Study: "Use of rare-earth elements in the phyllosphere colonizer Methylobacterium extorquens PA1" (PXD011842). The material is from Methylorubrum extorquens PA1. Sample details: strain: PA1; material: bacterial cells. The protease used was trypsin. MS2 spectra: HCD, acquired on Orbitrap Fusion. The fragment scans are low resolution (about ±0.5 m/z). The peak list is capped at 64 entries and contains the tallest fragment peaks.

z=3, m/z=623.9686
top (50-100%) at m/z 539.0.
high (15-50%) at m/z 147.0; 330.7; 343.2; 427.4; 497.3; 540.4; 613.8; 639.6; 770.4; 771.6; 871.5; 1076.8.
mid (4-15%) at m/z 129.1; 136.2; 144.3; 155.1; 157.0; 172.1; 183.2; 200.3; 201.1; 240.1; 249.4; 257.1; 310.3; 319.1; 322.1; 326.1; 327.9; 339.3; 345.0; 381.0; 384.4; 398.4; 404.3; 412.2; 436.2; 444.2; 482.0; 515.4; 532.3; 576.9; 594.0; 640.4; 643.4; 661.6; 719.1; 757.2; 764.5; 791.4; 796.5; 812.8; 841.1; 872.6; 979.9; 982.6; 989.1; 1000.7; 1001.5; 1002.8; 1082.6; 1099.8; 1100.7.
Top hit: QDVTAQQVETMVETYK
Assignment confidence: high
Other candidates: nothing close
Monoisotopic mass: 1868.8826 Da
Precursor error: +0.7 ppm
Intensity explained: 25%
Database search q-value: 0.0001
Protein match: Small ribosomal subunit protein bS6 (rpsF, A9W8G4)
Observed mass: 1868.884 Da
Peak assignments:
639.6	y5
770.4	y6
871.5	y7 or y15(2+)
497.3	b5-18
540.4	y4
343.2	b3
310.3	y2
1000.7	y8
515.4	b5
764.5	y13(2+)
136.2	Y immonium
1099.8	y9
444.2	b4
640.4	y5 13C
643.4	b6